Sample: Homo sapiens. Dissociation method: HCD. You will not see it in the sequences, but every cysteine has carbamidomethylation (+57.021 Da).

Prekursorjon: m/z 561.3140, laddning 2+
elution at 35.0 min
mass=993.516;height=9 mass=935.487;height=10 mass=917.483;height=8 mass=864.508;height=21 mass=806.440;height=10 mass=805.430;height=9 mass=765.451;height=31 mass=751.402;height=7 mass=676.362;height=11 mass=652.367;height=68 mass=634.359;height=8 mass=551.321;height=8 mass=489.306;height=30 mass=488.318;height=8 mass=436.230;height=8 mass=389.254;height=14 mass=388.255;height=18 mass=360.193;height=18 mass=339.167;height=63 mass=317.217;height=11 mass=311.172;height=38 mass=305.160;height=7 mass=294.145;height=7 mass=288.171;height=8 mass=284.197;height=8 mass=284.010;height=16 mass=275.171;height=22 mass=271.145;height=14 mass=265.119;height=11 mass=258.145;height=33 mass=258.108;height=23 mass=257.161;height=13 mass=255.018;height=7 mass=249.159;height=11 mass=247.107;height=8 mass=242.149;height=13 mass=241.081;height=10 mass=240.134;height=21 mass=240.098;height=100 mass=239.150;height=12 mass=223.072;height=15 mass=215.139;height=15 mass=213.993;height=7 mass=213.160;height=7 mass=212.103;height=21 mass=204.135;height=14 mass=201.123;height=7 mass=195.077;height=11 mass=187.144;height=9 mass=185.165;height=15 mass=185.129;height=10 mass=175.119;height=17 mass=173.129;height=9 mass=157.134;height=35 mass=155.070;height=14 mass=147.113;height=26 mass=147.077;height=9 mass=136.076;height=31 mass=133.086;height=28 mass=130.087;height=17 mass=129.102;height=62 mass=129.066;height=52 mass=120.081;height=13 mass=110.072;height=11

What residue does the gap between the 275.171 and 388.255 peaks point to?
The gap amounts to 113.084; the matching residue is leucine or isoleucine (L/I) at residue mass 113.084.

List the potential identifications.
#1 EQVIYTLQK, 99%

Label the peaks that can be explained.
147.113 (y1), 275.171 (y2), 388.255 (y3), 489.306 (y4), 652.367 (y5), 765.451 (y6), 258.108 (b2), 129.102 (y1-H2O), 130.087 (y1-NH3), 257.161 (y2-H2O), 258.145 (y2-NH3), 634.359 (y5-H2O), 240.098 (b2-H2O), 241.081 (b2-NH3), 339.167 (b3-H2O), 185.165 (internal-VI-CO), 187.144 (internal-TL-CO), 213.160 (internal-VI), 215.139 (internal-TL), 242.149 (internal-LQ), 247.107 (internal-YT-H2O), 265.119 (internal-YT), 136.076 (imm(Y))

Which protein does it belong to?
E3 ubiquitin-protein ligase UBR2 (UBR2, Q8IWV8), residues 240 to 248.

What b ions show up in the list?
b2.

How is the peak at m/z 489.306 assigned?
m/z 489.306 is labelled y4, which refers to the last 4 residues (TLQK), charge 1+.

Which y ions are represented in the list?
y1, y2, y3, y4, y5 and y6.